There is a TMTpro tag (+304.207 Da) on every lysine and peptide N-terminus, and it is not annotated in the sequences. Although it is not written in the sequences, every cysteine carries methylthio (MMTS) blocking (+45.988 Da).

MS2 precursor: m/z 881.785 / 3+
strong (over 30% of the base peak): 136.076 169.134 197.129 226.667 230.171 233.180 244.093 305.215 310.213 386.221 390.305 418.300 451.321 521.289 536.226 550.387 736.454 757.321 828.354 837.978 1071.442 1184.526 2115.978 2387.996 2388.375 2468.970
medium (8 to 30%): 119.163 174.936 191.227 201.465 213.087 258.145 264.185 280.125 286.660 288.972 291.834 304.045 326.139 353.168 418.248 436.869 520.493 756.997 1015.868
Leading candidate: SESCAQDLPVLVGEEGEVK, probable
Molecular formula: C100[13C]14H189N23[15N]4O39S2; Monoisotopic mass: 2642.3428 Da; Share of listed intensity explained: 33%; Cleavages seen: 8 of 18; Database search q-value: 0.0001; Protein match: Protein SCAF11 (SCAF11, Q99590); Position in protein: 475-493; Organism: Homo sapiens; Observed mass: 2642.333 Da; Specificity: one end was not made by the enzyme; Order not shown by the fragments: S1-E2, S3-C4, Q6-D7, P9-E15, G16-E17
Interpreted peaks:
451.321  y(1)
1071.442  b(7)
305.215  tag ion
828.354  b(5)
757.321  b(4)
550.387  y(2)
1184.526  b(8)
736.454  y(4)
310.213  int LPV
521.289  b(2)

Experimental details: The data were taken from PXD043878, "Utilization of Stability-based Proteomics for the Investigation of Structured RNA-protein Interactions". Material from Homo sapiens was analysed. Conditions of this sample: strain: LNCaP; material: nuclear lysate. Proteins were digested with trypsin. Acquired on Orbitrap Exploris 480 with HCD.